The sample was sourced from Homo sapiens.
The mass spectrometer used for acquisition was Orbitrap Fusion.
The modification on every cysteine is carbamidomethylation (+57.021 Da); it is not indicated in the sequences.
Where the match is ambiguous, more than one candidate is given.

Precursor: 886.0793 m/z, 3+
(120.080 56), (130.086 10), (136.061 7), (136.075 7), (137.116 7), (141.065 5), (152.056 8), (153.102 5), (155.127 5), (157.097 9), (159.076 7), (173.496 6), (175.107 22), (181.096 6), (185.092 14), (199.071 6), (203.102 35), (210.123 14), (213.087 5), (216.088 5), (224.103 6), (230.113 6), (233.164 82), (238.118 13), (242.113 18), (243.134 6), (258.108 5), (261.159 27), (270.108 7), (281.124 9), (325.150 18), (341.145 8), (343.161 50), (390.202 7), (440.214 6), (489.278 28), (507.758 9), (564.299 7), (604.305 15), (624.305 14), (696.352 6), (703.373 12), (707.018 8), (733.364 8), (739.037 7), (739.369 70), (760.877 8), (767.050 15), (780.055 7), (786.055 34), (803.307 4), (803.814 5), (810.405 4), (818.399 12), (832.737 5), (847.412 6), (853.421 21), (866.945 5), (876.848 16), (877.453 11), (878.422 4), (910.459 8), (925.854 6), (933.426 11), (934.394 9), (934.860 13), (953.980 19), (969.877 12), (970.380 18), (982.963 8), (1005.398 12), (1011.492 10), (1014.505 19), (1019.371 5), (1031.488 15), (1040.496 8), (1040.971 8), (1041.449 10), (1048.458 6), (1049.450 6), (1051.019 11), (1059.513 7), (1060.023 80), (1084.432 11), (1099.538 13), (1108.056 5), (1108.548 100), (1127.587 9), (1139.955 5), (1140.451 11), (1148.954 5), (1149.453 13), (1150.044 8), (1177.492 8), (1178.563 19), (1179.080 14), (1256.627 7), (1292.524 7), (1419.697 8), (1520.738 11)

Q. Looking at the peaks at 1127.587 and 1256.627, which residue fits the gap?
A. Peak-to-peak difference 129.040; matches glutamate (E), residue mass 129.043.

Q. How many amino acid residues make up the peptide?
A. Residue count: 23.

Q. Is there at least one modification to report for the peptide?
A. Yep: phosphorylation on T4, a heavy SILAC label on R18 and a heavy SILAC label on K23.

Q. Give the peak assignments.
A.
136.075  Imm-Y
137.116  y1-H2O
141.065  TG-H2O internal
155.127  y1
159.076  TG internal
175.107  a2
185.092  b2-H2O
203.102  b2
213.087  PD internal
230.113  EQ-CO internal
242.113  b3-H2O
243.134  EL internal
258.108  EQ internal
343.161  b4-H3PO4
440.214  b5-H3PO4
507.758  y8²⁺
564.299  y9²⁺
624.305  y5
760.877  y12²⁺
810.405  y13²⁺
853.421  precursor-H3PO4³⁺
866.945  y14²⁺
877.453  y7
910.459  y15²⁺
953.980  y16²⁺
1011.492  y17²⁺
1014.505  y8
1051.019  y18-H2O²⁺
1060.023  y18²⁺
1099.538  y19-H2O²⁺
1108.548  y19²⁺
1127.587  y9
1178.563  y21-H3PO4²⁺
1179.080  y21-H3PO4²⁺ M+1
1256.627  y10
1419.697  y11
1520.738  y12

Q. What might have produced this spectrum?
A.
  TTGT[Phospho]PPDSSLVTYELHSR[Label:13C(6)15N(4)]PEQDK[Label:13C(6)15N(2)] [95%]

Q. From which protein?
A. Dynactin subunit 2 (DCTN2, Q13561), residues 195 to 217.

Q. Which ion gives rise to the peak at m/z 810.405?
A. m/z 810.405: y13²⁺, the last 13 residues (VTYELHSRPEQDK), charge 2+.